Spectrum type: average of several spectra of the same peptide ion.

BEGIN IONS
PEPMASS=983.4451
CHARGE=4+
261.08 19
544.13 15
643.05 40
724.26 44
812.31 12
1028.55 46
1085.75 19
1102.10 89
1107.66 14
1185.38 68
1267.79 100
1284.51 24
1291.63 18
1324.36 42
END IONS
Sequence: YENM[Oxidation]GLSMQDVLFLANDDNIGHFFDSTLEHGADAK, 0.45 or YENMGLSM[Oxidation]QDVLFLANDDNIGHFFDSTLEHGADAK, 0.15
The doubt is over which residue is modified.
Identified fragments under the best match:
| m/z | ion |
|---|---|
| 643.05 | b(11)++ |
| 724.26 | b(6) |
| 1028.55 | y(10) |
| 1085.75 | b(19)-NH3++ |
| 1102.10 | y(20)++ |
| 1107.66 | y(30)+++ |
| 1185.38 | b(10) |
| 1267.79 | y(23)++ |
| 1284.51 | b(11) |
| 1324.36 | y(24)++ |

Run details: Species of origin: Zea mays. The fragmentation method was HCD. The fragment scans are low resolution (about ±0.5 m/z).